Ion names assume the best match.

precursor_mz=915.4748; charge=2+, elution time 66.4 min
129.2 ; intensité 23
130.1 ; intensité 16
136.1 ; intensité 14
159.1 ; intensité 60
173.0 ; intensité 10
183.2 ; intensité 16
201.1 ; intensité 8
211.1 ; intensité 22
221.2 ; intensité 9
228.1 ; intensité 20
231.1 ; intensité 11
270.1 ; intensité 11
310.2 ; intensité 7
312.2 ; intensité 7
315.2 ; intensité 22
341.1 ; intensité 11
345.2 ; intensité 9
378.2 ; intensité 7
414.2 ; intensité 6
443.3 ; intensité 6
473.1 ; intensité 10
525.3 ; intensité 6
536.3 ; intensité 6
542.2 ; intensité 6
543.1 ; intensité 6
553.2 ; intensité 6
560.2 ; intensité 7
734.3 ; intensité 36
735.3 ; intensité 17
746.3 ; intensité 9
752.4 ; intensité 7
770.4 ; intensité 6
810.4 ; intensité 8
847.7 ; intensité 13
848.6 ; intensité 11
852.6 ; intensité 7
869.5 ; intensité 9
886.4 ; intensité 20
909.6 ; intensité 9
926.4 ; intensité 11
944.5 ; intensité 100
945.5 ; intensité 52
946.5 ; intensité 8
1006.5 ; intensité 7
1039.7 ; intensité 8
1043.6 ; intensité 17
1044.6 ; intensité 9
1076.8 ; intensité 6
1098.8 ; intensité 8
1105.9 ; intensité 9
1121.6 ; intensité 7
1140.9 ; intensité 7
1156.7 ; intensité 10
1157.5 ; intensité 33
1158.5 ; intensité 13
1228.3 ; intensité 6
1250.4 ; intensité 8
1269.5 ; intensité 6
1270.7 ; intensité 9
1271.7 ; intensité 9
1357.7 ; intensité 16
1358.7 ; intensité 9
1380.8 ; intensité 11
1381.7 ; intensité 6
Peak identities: 378.2 (y4); 536.3 (y6); 734.3 (y8); 944.5 (y10); 1043.6 (y11); 1157.5 (y12); 1270.7 (y13); 1357.7 (y14); 345.2 (b3); 473.1 (b4); 560.2 (b5); 886.4 (b8); 1381.7 (b13); 129.2 (y1-H2O); 926.4 (y10-H2O); 542.2 (b5-H2O); 770.4 (b7-NH3); 869.5 (b8-NH3); 735.3 (y8 iso1); 945.5 (y10 iso1); 1044.6 (y11 iso1); 1158.5 (y12 iso1); 1358.7 (y14 iso1)
Peptide: SAWQSLNVPLPTSASGSK, 99%
Calculated mass: 1828.9319 Da | Precursor mass error: +1.7 ppm | Intensity explained: 49% | Cleavages seen: 10 of 17 | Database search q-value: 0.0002 | Organism: Mus musculus | Precursor neutral mass: 1828.935 Da

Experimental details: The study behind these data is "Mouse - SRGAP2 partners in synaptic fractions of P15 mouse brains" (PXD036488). The sample was obtained from Mus musculus. The sample was digested using trypsin. Acquisition details: instrument Orbitrap Fusion, fragmentation HCD. The fragment scans are low resolution (about ±0.5 m/z).